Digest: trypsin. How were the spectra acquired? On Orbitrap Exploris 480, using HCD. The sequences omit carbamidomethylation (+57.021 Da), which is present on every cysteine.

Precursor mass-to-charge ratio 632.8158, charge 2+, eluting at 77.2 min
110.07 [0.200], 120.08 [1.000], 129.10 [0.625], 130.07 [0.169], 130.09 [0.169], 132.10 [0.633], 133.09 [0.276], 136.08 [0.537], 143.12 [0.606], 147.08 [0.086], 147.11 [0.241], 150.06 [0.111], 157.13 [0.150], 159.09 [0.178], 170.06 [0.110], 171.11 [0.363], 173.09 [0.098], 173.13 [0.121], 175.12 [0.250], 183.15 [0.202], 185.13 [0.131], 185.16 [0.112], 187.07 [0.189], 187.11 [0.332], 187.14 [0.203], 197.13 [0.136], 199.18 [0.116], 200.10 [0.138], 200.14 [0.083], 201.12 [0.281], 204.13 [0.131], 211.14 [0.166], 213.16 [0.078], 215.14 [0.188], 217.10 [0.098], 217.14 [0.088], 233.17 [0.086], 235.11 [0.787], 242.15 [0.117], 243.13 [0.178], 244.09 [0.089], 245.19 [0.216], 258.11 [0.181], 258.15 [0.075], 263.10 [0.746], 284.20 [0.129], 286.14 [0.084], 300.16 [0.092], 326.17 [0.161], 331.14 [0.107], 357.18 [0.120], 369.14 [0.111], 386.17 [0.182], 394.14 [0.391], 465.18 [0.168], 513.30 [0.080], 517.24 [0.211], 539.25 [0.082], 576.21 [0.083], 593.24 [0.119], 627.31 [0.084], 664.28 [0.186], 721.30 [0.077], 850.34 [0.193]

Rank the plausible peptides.
DFMAQAGELGLL, probability 0.99

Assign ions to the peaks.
{"y1 +L": 132.10, "y2 +L": 245.19, "b2 +DF": 263.10, "b3 +M": 394.14, "b4 +A": 465.18, "b5 +Q": 593.24, "b6 +A": 664.28, "b7 +G": 721.30, "b8 +E": 850.34, "y3-H2O": 284.20, "b5-NH3": 576.21, "a2": 235.11, "internal AGE": 258.11, "internal GEL": 300.16, "internal MAQ": 331.14, "internal GELG": 357.18, "internal QAGE": 386.17, "Imm-F": 120.08}